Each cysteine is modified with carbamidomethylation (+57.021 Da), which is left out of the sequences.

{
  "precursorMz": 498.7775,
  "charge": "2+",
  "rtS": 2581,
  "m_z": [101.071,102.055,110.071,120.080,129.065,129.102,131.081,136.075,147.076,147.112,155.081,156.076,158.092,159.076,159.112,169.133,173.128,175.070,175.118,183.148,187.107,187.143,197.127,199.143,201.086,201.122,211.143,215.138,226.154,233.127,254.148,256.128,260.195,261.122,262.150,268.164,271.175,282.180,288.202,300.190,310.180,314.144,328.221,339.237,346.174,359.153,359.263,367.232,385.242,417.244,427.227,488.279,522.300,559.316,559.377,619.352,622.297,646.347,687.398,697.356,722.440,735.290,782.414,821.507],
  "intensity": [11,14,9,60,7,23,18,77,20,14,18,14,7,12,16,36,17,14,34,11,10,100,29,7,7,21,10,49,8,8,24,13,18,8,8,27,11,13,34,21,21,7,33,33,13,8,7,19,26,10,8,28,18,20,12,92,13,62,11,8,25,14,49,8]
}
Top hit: TLYPTFVR
Conf.: 95%
Other candidates: none
Modified residues: none
Chemical formula: C48H73N11O12
Error: -3.6 ppm
Intensity explained: 39%
Bonds covered: 4 of 7
Protein: Guanylate cyclase (LOC116296150, A0A6P8HXB2)
Neutral mass: 995.540 Da
Residues whose order the peaks leave open: T1-L2, T5-V7
Annotation: y1 at 175.12; y4 at 522.30; y5 at 619.35; y5++ at 310.18; y6 at 782.41; b2 at 215.14; y1-NH3 at 158.09; b2-H2O at 197.13; a2 at 187.14; internal-PTF at 346.17; F immonium at 120.08; Y immonium at 136.08

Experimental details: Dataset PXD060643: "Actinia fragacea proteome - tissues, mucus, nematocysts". The biological material was derived from Actinia fragacea. Digestion was done with trypsin. Fragmentation was carried out by HCD, with Q Exactive HF as the instrument.